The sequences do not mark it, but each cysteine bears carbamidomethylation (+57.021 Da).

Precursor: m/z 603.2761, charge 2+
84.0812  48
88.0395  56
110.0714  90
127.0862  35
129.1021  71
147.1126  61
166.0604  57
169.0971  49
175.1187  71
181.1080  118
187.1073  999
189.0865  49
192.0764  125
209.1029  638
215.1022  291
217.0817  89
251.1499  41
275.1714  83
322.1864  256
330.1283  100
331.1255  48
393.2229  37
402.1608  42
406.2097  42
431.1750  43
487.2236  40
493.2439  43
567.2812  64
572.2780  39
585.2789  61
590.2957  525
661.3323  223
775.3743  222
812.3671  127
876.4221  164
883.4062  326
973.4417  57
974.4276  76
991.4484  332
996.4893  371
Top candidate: DVDTNAPSMGAK
P(correct): 99%
Could also be: none close
Molecular formula: C48H80N14O20S
Theoretical neutral mass: 1204.5394 Da
Share of listed intensity explained: 60%
Bonds covered: 9 of 11
Protein match: Prolyl-tRNA synthetase (NEZAVI_LOCUS3256, A0A9P0H018)
Order taken from the database: D1-V2, G10-A11
Fragment assignments:
84.0812  K-17 immonium
88.0395  a1
129.1021  y1-18
147.1126  y1
169.0971  internal-AP
187.1073  a2
189.0865  internal-DT-28
215.1022  b2
217.0817  internal-DT
275.1714  y3
330.1283  b3
331.1255  internal-DTN
402.1608  internal-DTNA
406.2097  y4
431.1750  b4
487.2236  y10-18(2+)
493.2439  y5
590.2957  y6
661.3323  y7
775.3743  y8
876.4221  y9
973.4417  y10-18
974.4276  y10-17
991.4484  y10
Probable co-eluting peptide: AHLASQYMQR, 2+, precursor 602.80. Ions: y1 175.1187, b2 209.1029, b3 322.1864, b4 393.2229, y6 812.3671, y7 883.4062, y8 996.4893

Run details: Sample from Nezara viridula. Digested with trypsin. Source instrument: Q Exactive Plus.